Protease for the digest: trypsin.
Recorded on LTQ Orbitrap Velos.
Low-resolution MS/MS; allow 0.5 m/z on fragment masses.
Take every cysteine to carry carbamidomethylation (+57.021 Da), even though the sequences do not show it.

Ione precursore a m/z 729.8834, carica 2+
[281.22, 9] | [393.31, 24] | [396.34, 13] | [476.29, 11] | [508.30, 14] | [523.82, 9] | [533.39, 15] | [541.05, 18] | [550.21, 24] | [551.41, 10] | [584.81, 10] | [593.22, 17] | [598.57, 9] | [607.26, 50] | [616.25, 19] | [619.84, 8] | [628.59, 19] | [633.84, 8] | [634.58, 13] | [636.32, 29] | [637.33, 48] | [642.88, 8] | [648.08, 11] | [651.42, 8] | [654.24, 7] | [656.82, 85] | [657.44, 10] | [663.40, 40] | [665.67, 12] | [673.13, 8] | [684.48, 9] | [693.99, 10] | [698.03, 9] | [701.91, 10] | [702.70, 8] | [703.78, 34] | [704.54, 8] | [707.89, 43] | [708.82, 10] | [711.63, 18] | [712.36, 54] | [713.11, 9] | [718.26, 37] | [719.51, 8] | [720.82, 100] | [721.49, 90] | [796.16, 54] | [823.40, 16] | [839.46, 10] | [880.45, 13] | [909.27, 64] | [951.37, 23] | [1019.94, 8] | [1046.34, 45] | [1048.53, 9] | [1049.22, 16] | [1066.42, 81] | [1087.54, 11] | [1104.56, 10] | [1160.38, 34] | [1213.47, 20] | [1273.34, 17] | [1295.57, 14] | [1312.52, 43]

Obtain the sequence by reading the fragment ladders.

Precursor m/z 729.8834 at 2+ works out to 1457.752 Da neutral mass.

y series from the C-terminal end, starting value H2O + H+ (19.018):
y? 393.31: +374.29 = residues not identified by this step
y? 508.30: +114.99 = D
y? 636.32: +128.02 = maybe K/Q, or A + G; order not shown
y? 796.16: +159.84 = C(+57.02)
y? 909.27: +113.11 = L/I
y? 1046.34: +137.07 = H
y? 1160.38: +114.04 = N
y? 1273.34: +112.96 = L/I
How far from the last y ion to MH+? 185.42 = maybe A + N, or G + K/Q; order not shown

b series from the N-terminal end, starting value H+ (1.007):
b? 550.21: +549.20 = residues not identified by this step
b? 663.40: +113.19 = L/I
b? 823.40: +160.00 = C(+57.02)
b? 880.45: +57.05 = G
b? 951.37: +70.92 = A
b? 1066.42: +115.05 = D
b? 1213.47: +147.05 = F
b? 1312.52: +99.05 = V
From the last b ion to the whole peptide (MH+ - H2O): 128.23 = K/Q

Result: {185.42}LNHLCGADFV(K/Q), incomplete where a mass is shown. Read L as L or I.

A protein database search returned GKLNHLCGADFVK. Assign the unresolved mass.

GK weighs 185.116, for the gap of 185.42.
The whole peptide comes to 1457.745 Da, against 1457.752 measured.

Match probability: 99%
Identified fragments: 720.82 (parent-18^2) | 656.82 (b12^2) | 1066.42 (b10) | 909.27 (y8) | 796.16 (y7) | 607.26 (b11^2) | 637.33 (y11^2) | 1046.34 (y9) | 1312.52 (b12) | 663.40 (b6) | 1160.38 (y10) | 636.32 (y6) | 550.21 (b5) | 393.31 (y3) | 951.37 (b9) | 1213.47 (b11) | 1273.34 (y11) | 823.40 (b7) | 1295.57 (b12-17) | 508.30 (y4) | 880.45 (b8) | 476.29 (b9^2) | 1048.53 (b10-18) | 281.22 (b3-18) | 523.82 (y9^2)